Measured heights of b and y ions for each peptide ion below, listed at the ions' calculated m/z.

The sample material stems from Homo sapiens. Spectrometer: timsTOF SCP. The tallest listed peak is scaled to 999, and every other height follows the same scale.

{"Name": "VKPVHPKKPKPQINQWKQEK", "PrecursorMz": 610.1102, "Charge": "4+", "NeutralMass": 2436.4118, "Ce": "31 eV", "ms2": [[228.171, 840, "b2+"], [480.749, 999, "y7++"], [532.309, 190, "y4+"], [601.320, 801, "y9++"], [649.846, 769, "y10++"], [713.894, 801, "y11++"], [718.388, 531, "y5+"], [762.420, 523, "y12++"], [939.041, 444, "y15++"], [960.490, 658, "y7+"], [1007.571, 919, "y16++"]]}

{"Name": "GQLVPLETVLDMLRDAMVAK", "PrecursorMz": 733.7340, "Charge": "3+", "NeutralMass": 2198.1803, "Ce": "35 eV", "ms2": [[218.150, 121, "y2+"], [299.171, 300, "b3+"], [317.218, 144, "y3+"], [398.240, 431, "b4+"], [448.259, 127, "y4+"], [495.293, 38, "b5+"], [519.296, 104, "y5+"], [575.291, 165, "y10++"], [631.833, 86, "y11++"], [634.323, 125, "y6+"], [681.368, 113, "y12++"], [731.891, 86, "y13++"], [790.424, 82, "y7+"], [796.413, 162, "y14++"], [852.955, 130, "y15++"], [901.481, 999, "y16++"], [903.508, 85, "y8+"], [941.992, 50, "b17++"], [951.015, 121, "y17++"], [1007.557, 121, "y18++"], [1034.549, 66, "y9+"], [1149.575, 65, "y10+"], [1262.660, 39, "y11+"], [1361.728, 82, "y12+"], [1462.776, 13, "y13+"]]}

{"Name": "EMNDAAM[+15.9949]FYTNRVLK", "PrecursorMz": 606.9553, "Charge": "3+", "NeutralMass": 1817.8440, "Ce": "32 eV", "ms2": [[261.090, 307, "b2+"], [515.366, 717, "y4+"], [520.798, 999, "y8++"], [594.316, 935, "y9++"], [629.409, 647, "y5+"], [629.834, 672, "y10++"], [665.353, 794, "y11++"], [722.866, 717, "y12++"], [730.457, 570, "y6+"], [779.888, 762, "y13++"], [845.408, 557, "y14++"], [893.520, 461, "y7+"], [1040.589, 506, "y8+"], [1187.624, 224, "y9+"]]}

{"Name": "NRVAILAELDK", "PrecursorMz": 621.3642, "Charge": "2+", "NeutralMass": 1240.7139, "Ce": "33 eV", "ms2": [[262.140, 710, "y2+"], [370.220, 437, "b3+"], [375.224, 792, "y3+"], [441.257, 836, "b4+"], [554.341, 999, "b5+"], [575.304, 496, "y5+"], [667.425, 747, "b6+"], [688.388, 511, "y6+"], [738.462, 555, "b7+"], [867.505, 688, "b8+"], [980.589, 977, "b9+"], [1095.616, 318, "b10+"]]}

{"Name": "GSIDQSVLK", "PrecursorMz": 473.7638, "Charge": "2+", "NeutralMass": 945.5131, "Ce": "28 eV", "ms2": [[260.197, 513, "y2+"], [359.265, 317, "y3+"], [373.172, 391, "b4+"], [446.297, 534, "y4+"], [574.356, 374, "y5+"], [687.331, 221, "b7+"], [689.383, 999, "y6+"], [802.467, 313, "y7+"]]}

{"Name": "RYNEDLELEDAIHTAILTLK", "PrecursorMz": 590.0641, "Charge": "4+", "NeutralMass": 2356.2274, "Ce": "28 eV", "ms2": [[434.215, 790, "b3+"], [563.257, 733, "b4+"], [598.356, 209, "y11++"], [662.877, 504, "y12++"], [678.284, 970, "b5+"], [783.940, 999, "y14++"], [791.368, 647, "b6+"]]}

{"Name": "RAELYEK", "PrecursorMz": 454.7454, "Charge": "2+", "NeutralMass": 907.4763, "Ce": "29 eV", "ms2": [[357.188, 999, "b3+"], [439.219, 285, "y3+"], [470.272, 881, "b4+"], [552.303, 243, "y4+"], [633.336, 445, "b5+"], [762.378, 756, "b6+"]]}

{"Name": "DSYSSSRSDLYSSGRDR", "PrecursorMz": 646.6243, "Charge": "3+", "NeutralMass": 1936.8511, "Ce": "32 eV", "ms2": [[366.130, 34, "b3+"], [453.162, 302, "b4+"], [477.244, 999, "y8++"], [503.268, 430, "y4+"], [578.273, 177, "y10++"], [590.300, 317, "y5+"], [631.270, 264, "b11++"], [677.333, 366, "y6+"], [743.356, 588, "y13++"], [783.327, 324, "b7+"], [786.872, 332, "y14++"], [824.864, 403, "b15++"], [840.396, 162, "y7+"], [868.403, 298, "y15++"], [882.377, 328, "b16++"], [985.386, 370, "b9+"], [1098.470, 185, "b10+"], [1261.533, 90, "b11+"]]}

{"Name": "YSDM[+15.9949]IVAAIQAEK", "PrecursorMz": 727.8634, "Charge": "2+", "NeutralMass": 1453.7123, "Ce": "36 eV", "ms2": [[276.155, 433, "y2+"], [347.193, 420, "y3+"], [366.130, 595, "b3+"], [475.251, 562, "y4+"], [513.165, 999, "b4+"], [588.335, 558, "y5+"], [626.249, 304, "b5+"], [659.372, 961, "y6+"], [725.317, 270, "b6+"], [730.409, 920, "y7+"], [796.355, 370, "b7+"], [829.478, 358, "y8+"], [867.392, 241, "b8+"], [942.562, 483, "y9+"], [980.476, 320, "b9+"], [1089.597, 175, "y10+"], [1291.656, 187, "y12+"]]}

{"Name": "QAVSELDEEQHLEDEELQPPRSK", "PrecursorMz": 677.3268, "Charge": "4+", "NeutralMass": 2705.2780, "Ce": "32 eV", "ms2": [[234.145, 578, "y2+"], [292.679, 448, "y5++"], [299.171, 313, "b3+"], [413.251, 545, "y7++"], [477.772, 589, "y8++"], [487.299, 378, "y4+"], [542.293, 432, "y9++"], [584.352, 999, "y5+"], [628.330, 513, "b6+"], [712.410, 389, "y6+"], [789.400, 756, "y13++"], [825.494, 302, "y7+"], [917.950, 723, "y15++"], [941.403, 519, "b16++"], [982.471, 286, "y16++"], [1096.527, 626, "y18++"], [1161.048, 394, "y19++"], [1440.733, 49, "y12+"]]}

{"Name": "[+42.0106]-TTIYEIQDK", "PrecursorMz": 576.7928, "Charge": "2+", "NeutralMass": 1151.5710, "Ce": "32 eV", "ms2": [[390.198, 587, "y3+"], [503.282, 456, "y4+"], [521.261, 549, "b4+"], [632.325, 999, "y5+"], [650.303, 368, "b5+"], [763.387, 562, "b6+"], [795.388, 856, "y6+"], [891.446, 512, "b7+"], [1006.473, 824, "b8+"]]}